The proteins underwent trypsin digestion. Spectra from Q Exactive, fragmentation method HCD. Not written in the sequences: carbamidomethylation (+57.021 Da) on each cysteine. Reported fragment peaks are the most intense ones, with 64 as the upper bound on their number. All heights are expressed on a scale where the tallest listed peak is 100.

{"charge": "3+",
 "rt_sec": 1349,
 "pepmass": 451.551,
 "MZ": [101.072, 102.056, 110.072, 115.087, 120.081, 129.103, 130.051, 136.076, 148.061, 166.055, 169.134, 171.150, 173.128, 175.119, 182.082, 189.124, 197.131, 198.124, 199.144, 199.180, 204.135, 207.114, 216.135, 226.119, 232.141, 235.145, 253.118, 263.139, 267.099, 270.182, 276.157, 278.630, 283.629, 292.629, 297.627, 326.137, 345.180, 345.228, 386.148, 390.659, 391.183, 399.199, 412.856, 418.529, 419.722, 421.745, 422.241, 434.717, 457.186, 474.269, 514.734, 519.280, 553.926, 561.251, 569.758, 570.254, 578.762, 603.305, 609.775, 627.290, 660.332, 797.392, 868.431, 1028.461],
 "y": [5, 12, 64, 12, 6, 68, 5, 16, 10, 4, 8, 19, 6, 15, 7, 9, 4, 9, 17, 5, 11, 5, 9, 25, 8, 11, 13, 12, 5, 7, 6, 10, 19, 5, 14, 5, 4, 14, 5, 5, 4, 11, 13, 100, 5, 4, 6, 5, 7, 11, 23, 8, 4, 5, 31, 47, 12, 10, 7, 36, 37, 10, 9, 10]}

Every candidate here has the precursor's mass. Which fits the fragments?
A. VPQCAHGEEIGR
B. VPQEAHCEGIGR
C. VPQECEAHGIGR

Answer: A

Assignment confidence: 0.99
Annotated peaks: 175.119 = y1 +R, 232.141 = y2 +G, 345.228 = y3 +I, 474.269 = y4 +E, 603.305 = y5 +E, 660.332 = y6 +G, 797.392 = y7 +H, 399.199 = y7^2, 868.431 = y8 +A, 434.717 = y8^2, 1028.461 = y9 +C, 514.734 = y9^2, 578.762 = y10^2 +Q, 627.290 = y11^2 +P, 418.529 = y11^3, 197.131 = b2 +VP, 561.251 = b10^2, 569.758 = y10-H2O^2, 570.254 = y10-NH3^2, 169.134 = a2, 198.124 = PQ-CO internal, 226.119 = PQ internal, 386.148 = PQC internal, 457.186 = PQCA internal, 101.072 = imm(Q), 102.056 = imm(E), 110.072 = imm(H)